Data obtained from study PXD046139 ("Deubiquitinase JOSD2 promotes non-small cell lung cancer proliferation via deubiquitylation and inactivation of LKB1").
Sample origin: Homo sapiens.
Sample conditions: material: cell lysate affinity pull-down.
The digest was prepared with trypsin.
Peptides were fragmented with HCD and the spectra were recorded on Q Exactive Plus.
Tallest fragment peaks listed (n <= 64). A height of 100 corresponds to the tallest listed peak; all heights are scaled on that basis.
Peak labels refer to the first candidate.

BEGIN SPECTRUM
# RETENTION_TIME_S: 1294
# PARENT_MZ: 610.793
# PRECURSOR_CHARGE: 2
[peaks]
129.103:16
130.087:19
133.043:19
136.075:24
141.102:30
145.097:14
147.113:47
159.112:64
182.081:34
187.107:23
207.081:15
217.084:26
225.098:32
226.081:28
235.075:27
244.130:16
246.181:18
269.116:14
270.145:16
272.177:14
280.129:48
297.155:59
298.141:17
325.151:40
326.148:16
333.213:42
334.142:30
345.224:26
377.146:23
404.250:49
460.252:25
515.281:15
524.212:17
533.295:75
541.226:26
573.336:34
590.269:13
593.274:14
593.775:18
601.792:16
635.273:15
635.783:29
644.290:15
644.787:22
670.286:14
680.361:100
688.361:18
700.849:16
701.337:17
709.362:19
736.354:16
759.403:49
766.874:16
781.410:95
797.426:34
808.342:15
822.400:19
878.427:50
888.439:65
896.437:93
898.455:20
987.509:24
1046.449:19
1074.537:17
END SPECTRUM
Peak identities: y1 (147.11), y2 (246.18), y3 (333.21), y4 (404.25), y5 (533.30), y6 (680.36), y7 (781.41), y8 (896.44), b2 (226.08), b3 (325.15), b5 (541.23), y1-H2O (129.10), y1-NH3 (130.09), y5-H2O (515.28), y8-H2O (878.43), b6-H2O (670.29), a3 (297.16), prec-H2O++ (601.79), int. SV-CO (159.11), int. SV (187.11), int. DT (217.08)
Proposed sequence: [Glu->pyro-Glu]-ENVDTFEASVK
Chance of being right: 0.75
Lower-ranked matches: n/a
Neutral mass: 1219.571 Da